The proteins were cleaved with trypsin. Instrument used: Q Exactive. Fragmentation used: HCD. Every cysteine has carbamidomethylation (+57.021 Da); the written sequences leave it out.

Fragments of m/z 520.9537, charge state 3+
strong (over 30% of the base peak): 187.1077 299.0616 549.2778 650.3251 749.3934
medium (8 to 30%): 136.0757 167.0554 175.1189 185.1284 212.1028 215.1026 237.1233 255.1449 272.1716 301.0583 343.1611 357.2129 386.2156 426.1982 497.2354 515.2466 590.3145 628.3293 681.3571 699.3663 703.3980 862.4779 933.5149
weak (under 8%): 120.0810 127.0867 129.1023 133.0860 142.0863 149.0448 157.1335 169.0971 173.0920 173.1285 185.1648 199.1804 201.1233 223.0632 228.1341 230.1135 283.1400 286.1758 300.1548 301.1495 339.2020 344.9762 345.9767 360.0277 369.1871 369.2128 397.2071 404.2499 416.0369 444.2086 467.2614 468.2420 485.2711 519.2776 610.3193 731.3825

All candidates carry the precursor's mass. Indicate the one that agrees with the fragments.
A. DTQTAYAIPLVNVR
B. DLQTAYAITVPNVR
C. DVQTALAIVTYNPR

Choice C (DVQTALAIVTYNPR).

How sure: 99%
Fragment ions: 136.0757 Imm-Y | 157.1335 int. AL-28 | 173.0920 int. TA | 173.1285 int. VT-28 | 175.1189 y1 | 185.1284 int. AL | 187.1077 a2 | 201.1233 int. VT | 212.1028 int. NP | 215.1026 b2 | 230.1135 int. QT | 255.1449 y2-17 | 272.1716 y2 | 283.1400 int. QTA-18 | 286.1758 int. TAL | 301.1495 int. QTA | 343.1611 b3 | 357.2129 int. TALA | 369.1871 y3-17 | 386.2156 y3 | 426.1982 b4-18 | 444.2086 b4 | 467.2614 y8^2 | 497.2354 b5-18 | 515.2466 b5 | 549.2778 y4 | 610.3193 b6-18 | 628.3293 b6 | 650.3251 y5 | 681.3571 b7-18 | 699.3663 b7 | 731.3825 y6-18 | 749.3934 y6 | 862.4779 y7 | 933.5149 y8
Probable second peptide in the scan: LNSAIDELLADGTVK [z=3] - 228.1341 b2 | 404.2499 y4 | 519.2776 y5 | 590.3145 y6 | 703.3980 y7